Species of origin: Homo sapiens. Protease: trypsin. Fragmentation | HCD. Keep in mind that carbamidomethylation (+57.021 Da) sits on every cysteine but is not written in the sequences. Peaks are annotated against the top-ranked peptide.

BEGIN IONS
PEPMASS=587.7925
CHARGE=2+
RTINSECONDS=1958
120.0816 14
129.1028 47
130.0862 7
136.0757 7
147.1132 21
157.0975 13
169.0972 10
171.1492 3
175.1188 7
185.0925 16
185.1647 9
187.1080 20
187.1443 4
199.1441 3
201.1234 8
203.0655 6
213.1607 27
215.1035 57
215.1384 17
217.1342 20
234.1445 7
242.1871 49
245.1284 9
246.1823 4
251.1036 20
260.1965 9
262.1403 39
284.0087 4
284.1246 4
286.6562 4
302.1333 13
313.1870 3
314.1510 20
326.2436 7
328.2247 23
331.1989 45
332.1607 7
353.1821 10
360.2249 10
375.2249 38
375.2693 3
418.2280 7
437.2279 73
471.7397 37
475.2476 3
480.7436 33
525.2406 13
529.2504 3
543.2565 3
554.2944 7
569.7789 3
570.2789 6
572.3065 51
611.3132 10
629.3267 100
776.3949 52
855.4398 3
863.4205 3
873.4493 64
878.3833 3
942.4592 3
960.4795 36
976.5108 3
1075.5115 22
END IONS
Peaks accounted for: y1 at 147.11, y2 at 234.14, y3 at 331.20, y4 at 418.23, y5 at 475.25, y6 at 572.31, y6^2 at 286.66, y7 at 629.33, y8 at 776.39, y9 at 873.45, y9^2 at 437.23, y10 at 960.48, y10^2 at 480.74, y11 at 1075.51, b2 at 215.10, b3 at 302.13, y1-H2O at 129.10, y1-NH3 at 130.09, y3-H2O at 313.19, y6-H2O at 554.29, y7-H2O at 611.31, y9-H2O at 855.44, y10-H2O^2 at 471.74, y11-H2O^2 at 529.25, b3-H2O at 284.12, a2 at 187.11, internal SP-CO at 157.10, internal SP at 185.09, internal DS at 203.07, internal PF-CO at 217.13, internal PF at 245.13, internal SPF-H2O at 314.15, internal SPF at 332.16, internal PFGPGS at 543.26, imm(F) at 120.08
Candidates: {"VDSPFGPGSPSK": 0.99}
Elemental formula: C52H79N13O18
Calculated monoisotopic mass: 1173.5666 Da
Explained intensity: 71%
Cleavages seen: 11 of 11
Source protein: 5'-AMP-activated protein kinase subunit gamma-2 (PRKAG2, Q9UGJ0)
Position in protein: 63-74
Taxon: Homo sapiens